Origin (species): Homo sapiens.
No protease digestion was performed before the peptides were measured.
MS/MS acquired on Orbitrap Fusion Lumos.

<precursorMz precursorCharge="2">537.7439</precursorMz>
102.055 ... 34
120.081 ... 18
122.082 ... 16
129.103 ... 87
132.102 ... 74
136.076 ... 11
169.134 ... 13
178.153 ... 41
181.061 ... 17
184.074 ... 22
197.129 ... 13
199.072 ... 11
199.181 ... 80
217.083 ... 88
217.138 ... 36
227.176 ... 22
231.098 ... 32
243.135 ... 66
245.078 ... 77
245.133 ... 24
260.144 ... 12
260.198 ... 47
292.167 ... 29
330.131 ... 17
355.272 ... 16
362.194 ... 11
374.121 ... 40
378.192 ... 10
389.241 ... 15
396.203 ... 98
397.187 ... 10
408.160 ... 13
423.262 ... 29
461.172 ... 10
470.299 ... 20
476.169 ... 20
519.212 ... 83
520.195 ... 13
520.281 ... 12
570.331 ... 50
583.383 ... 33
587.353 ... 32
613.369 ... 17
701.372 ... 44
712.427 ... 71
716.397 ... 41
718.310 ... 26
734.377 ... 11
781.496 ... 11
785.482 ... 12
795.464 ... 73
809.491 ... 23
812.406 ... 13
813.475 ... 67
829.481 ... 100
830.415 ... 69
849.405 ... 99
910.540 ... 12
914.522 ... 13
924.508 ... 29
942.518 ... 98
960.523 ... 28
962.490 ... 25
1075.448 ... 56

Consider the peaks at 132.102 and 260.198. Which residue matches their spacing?
The spacing of 128.096 matches lysine (K), whose residue mass is 128.095.

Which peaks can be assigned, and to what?
132.102 [y1 +L], 260.198 [y2 +K], 423.262 [y3 +Y], 570.331 [y4 +F], 701.372 [y5 +M], 830.415 [y6 +E], 245.078 [b2 +DE], 374.121 [b3 +E], 812.406 [y6-H2O], 217.083 [a2], 408.160 [internal EMF], 102.055 [E immonium], 120.081 [F immonium], 136.076 [Y immonium]

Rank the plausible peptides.
* DEEMFYKL, confident

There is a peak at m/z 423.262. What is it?
mz=423.262; ion=y3; description=the last 3 residues (YKL), charge 1+

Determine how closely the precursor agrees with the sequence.
theoretical_mz=537.7443; error=-0.7 ppm.

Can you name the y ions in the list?
y1, y2, y3, y4, y5 and y6.